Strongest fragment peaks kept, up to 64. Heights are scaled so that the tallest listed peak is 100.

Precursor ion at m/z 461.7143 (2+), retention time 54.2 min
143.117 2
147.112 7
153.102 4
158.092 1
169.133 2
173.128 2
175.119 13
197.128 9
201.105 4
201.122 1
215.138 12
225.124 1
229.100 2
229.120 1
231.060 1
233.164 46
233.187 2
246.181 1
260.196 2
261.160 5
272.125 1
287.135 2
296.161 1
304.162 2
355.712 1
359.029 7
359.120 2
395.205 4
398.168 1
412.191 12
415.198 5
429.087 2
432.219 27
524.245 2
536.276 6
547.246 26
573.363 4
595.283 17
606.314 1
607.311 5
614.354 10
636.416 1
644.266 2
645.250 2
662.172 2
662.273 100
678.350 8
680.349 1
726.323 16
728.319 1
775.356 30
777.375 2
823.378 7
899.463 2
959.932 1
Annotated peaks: 175.119 y1; 304.162 y2; 432.219 y3; 547.246 y4; 662.273 y5; 775.356 y6; 261.160 b2; 158.092 y1-NH3; 287.135 y2-NH3; 415.198 y3-NH3; 644.266 y5-H2O; 645.250 y5-NH3; 233.164 a2; 201.122 internal-LD-CO; 229.120 internal-LD; 231.060 internal-DD; 359.120 internal-DDQ
First choice: FLDDQER 90%
Modified residues: none
Formula: C39H59N11O15
Monoisotopic mass: 921.4192 Da
Precursor error: -5.6 ppm
Explained intensity: 61%
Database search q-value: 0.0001
Neutral mass: 921.414 Da
Probable co-eluting peptide: VPMAEGYR/2 at m/z 461.73, with 197.128 b2; 395.205 y3; 524.245 y4; 595.283 y5; 726.323 y6; 823.378 y7

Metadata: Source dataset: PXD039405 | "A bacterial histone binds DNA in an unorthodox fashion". Digestion protease: trypsin. Fragmentation was carried out by HCD.